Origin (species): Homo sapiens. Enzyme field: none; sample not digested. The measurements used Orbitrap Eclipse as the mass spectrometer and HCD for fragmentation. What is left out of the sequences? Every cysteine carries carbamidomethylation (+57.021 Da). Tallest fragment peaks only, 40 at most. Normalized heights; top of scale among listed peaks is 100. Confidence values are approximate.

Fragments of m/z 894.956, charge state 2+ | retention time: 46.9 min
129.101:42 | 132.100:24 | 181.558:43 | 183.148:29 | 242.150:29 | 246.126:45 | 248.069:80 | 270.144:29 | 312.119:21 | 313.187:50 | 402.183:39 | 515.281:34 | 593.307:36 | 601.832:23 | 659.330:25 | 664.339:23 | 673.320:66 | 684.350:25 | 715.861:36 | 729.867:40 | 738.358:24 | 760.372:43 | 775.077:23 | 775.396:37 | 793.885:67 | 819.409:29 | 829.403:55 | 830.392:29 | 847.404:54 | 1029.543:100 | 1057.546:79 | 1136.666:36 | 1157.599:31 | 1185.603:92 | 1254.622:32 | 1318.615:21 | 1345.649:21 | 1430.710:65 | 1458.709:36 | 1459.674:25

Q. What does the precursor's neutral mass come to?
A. 1787.897 Da [(m/z − 1.00728) × 2].

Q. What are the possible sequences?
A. SCIKRDSPIQCIQAI - high

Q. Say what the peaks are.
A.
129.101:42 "?" | 132.100:24 "y1" | 181.558:43 "?" | 183.148:29 "?" | 242.150:29 "int(IQ)" | 246.126:45 "?" | 248.069:80 "b2" | 270.144:29 "?" | 312.119:21 "?" | 313.187:50 "y3-H2O" | 402.183:39 "int(IQC)" | 515.281:34 "?" | 593.307:36 "b10++" | 601.832:23 "?" | 659.330:25 "?" | 664.339:23 "?" | 673.320:66 "b11++" | 684.350:25 "?" | 715.861:36 "?" | 729.867:40 "b12++" | 738.358:24 "?" | 760.372:43 "b6" | 775.077:23 "?" | 775.396:37 "?" | 793.885:67 "b13++" | 819.409:29 "a7" | 829.403:55 "b14++" | 830.392:29 "b7-NH3" | 847.404:54 "b7" | 1029.543:100 "y9" | 1057.546:79 "b9" | 1136.666:36 "?" | 1157.599:31 "a10" | 1185.603:92 "b10" | 1254.622:32 "?" | 1318.615:21 "?" | 1345.649:21 "b11" | 1430.710:65 "?" | 1458.709:36 "b12" | 1459.674:25 "?"

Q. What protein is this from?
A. Lactotransferrin (LTF, P02788), residues 54 to 68.

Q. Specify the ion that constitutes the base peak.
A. Ion y9 is the peak at m/z 1029.543: the last 9 residues (SPIQCIQAI), charge 1+.

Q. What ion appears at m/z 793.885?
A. m/z 793.885 is labelled b13++, which refers to the first 13 residues (SCIKRDSPIQCIQ), charge 2+.

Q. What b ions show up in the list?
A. b2, b6, b7, b9, b10, b11, b12, b13 and b14.